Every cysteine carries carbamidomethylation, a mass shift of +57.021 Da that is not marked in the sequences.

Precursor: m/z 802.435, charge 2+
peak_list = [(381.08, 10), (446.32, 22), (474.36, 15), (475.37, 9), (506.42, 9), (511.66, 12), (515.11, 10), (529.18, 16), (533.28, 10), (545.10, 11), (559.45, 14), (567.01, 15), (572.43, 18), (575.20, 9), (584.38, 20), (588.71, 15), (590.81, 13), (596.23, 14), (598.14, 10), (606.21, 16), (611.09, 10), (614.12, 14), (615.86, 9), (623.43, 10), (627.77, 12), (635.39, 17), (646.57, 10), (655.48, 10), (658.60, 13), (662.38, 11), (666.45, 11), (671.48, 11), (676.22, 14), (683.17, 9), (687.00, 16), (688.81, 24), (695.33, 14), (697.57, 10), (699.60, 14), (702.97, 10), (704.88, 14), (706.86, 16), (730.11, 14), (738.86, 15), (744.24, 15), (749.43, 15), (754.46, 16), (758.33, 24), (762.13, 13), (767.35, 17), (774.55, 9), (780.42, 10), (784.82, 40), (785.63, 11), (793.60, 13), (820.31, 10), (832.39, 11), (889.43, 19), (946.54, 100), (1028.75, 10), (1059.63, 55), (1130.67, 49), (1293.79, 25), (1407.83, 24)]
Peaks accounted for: y6 = 606.21 | y8 +LL = 832.39 | y9 +G = 889.43 | y10 +G = 946.54 | y11 +I = 1059.63 | y12 +A = 1130.67 | y13 +Y = 1293.79 | y14 +N = 1407.83 | b4 = 474.36 | b5 +A = 545.10 | b8-18 = 754.46 | a4 = 446.32 | p-18^2 = 793.60
Top candidate: VPNYAIGGLLMGVGSR
Conf.: almost certain, 99%
Modified residues: none
Formula: C71H118N20O20S
Theoretical neutral mass: 1602.8552 Da
Share of listed intensity explained: 35%
Cleavages seen: 8 of 15
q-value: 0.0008
Neutral mass: 1602.855 Da
Residues whose order the peaks leave open: V1-P2, M11-R16

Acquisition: The sample: run type: fraction series; organism: Candidatus Nanohaloarchaeum antarcticus with Halorubrum lacusprofundi (enrichment co-culture); material: cells (whole cell protein extract); extract: SDS-PAGE gel slice, in-gel trypsin digest; fraction: gel slice 175-315 kDa. The sample was digested using trypsin. Instrument used: Orbitrap Fusion Lumos. The fragment scans are low resolution (about ±0.5 m/z).